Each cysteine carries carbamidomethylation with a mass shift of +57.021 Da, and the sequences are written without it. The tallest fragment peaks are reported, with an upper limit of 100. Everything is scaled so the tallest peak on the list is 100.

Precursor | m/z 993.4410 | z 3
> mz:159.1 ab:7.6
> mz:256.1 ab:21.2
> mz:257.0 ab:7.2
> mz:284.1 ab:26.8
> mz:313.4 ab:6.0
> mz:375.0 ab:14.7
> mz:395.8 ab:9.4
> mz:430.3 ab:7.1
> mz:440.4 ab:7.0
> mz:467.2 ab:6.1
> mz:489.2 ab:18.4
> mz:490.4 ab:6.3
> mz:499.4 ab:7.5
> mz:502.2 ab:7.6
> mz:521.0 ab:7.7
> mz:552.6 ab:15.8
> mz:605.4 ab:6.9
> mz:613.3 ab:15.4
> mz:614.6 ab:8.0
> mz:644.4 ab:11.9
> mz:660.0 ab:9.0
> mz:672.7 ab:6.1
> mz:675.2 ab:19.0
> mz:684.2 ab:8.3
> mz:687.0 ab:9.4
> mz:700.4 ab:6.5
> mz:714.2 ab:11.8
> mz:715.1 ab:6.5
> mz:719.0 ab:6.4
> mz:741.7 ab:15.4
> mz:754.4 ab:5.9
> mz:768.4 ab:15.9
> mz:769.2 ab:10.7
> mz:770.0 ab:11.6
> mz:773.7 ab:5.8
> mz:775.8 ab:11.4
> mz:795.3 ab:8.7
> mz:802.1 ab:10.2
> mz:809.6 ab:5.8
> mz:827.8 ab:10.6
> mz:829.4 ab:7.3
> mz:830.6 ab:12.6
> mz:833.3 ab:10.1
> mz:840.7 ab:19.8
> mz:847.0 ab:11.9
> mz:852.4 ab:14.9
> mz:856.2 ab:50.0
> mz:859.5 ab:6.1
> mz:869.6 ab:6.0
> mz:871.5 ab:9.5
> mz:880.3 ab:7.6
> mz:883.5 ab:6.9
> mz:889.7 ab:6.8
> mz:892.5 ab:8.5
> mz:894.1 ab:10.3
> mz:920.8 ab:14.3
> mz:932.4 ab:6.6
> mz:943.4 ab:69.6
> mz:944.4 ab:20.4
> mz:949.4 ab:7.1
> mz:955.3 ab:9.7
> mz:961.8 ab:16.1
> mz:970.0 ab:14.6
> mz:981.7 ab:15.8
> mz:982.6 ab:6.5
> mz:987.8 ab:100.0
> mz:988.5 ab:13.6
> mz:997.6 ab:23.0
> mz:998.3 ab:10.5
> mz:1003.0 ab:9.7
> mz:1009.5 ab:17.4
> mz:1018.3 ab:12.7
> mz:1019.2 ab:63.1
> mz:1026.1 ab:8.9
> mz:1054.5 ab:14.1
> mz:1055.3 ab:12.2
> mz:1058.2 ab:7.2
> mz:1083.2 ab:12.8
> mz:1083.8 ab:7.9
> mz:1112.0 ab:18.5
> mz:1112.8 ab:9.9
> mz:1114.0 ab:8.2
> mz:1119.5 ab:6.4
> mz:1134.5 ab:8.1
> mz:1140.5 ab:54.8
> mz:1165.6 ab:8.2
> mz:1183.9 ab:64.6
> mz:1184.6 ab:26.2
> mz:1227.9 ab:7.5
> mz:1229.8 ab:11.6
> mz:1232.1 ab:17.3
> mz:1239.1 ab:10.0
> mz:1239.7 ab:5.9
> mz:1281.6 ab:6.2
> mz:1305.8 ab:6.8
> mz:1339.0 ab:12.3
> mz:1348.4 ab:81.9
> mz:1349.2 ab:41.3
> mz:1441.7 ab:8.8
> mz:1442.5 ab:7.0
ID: PWSNQSGGGGGPWGRPGGGGGGN[+0.9840]GGGPWGGGGGGK
P(correct): 90%
Formula: C126H176N44O42
Share of listed intensity explained: 42%
Bond coverage: 18 of 34
Precursor neutral mass: 2977.301 Da
Order taken from the database: P1-W2, S3-Q5, R15-G17, G22-N23, G26-P27, G31-K35
Matched peaks:
159.1  immonium W
256.1  a2
284.1  b2
375.0  y5
467.2  b4-18
489.2  y7
490.4  y7 M+1
613.3  b5
672.7  y18(2+)
675.2  y8
754.4  y9-18
827.8  y21(2+)
829.4  y10
847.0  b18(2+)
856.2  y22(2+)
871.5  b9
932.4  b21(2+)
943.4  y12
944.4  y12 M+1
949.4  y23(2+)
997.6  y24(2+)
1009.5  b23-18(2+)
1018.3  b23(2+)
1026.1  y25(2+)
1054.5  y26(2+)
1083.2  y27(2+)
1140.5  y29(2+)
1183.9  y30(2+)
1339.0  y33-18(2+)
1348.4  y33(2+)

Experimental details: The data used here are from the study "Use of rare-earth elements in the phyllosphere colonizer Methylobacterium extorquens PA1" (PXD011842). The sample is from Methylorubrum extorquens PA1. Recorded for this sample: strain: PA1; material: bacterial cells. Proteins were subjected to digestion with trypsin. The mass spectrometer used was Orbitrap Fusion, with HCD as the fragmentation method. Fragment masses are of low resolution, good to about 0.5 m/z.